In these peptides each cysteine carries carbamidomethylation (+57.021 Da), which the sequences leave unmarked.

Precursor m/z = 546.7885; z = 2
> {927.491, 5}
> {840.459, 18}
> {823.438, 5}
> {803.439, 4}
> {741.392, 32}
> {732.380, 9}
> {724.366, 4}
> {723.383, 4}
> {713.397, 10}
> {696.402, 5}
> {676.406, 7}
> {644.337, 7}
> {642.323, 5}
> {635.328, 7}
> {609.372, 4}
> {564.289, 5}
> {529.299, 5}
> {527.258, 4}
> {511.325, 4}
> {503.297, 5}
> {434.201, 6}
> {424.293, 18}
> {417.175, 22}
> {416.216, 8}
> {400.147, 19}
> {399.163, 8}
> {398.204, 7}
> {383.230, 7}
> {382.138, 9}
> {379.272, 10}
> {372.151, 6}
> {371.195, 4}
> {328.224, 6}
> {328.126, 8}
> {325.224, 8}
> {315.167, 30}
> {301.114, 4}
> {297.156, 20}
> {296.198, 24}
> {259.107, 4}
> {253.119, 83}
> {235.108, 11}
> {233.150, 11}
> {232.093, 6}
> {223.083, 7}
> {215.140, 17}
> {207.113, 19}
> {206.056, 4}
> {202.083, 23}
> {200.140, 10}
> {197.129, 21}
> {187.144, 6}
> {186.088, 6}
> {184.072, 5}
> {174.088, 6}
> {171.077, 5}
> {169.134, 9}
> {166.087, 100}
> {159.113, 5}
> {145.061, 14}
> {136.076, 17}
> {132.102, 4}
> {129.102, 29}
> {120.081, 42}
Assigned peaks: immonium F at 120.081, b2 at 145.061, y1 at 166.087, int PV-CO at 169.134, int SN-CO at 174.088, int SN-H2O at 184.072, int NA at 186.088, int PV at 197.129, int AK at 200.140, int SN at 202.083, b3 at 232.093, y2-H2O at 235.108, y2 at 253.119, int PVV at 296.198, int KPV at 325.224, b4-H2O at 328.126, b8(2+) at 371.195, int PVVS at 383.230, b5-H2O at 399.163, b5-NH3 at 400.147, b5 at 417.175, int KPVV at 424.293, b6-H2O at 527.258, b7 at 642.323, y6 at 676.406, a8 at 713.397, b8-H2O at 723.383, b8-NH3 at 724.366, b8 at 741.392, b9-NH3 at 823.438, b9 at 840.459, b10 at 927.491
Putative peptide: SGSNAKPVVSF, very high, 99%
Modifications: none; Calculated monoisotopic mass: 1091.5611 Da; Mass error: +1.2 ppm; Matched intensity: 66%; Organism: Caenorhabditis elegans; Neutral mass: 1091.562 Da; Order not shown by the fragments: S1-G2, N4-A5, K6-P7

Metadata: The sample comes from Caenorhabditis elegans. Enzyme: chymotrypsin.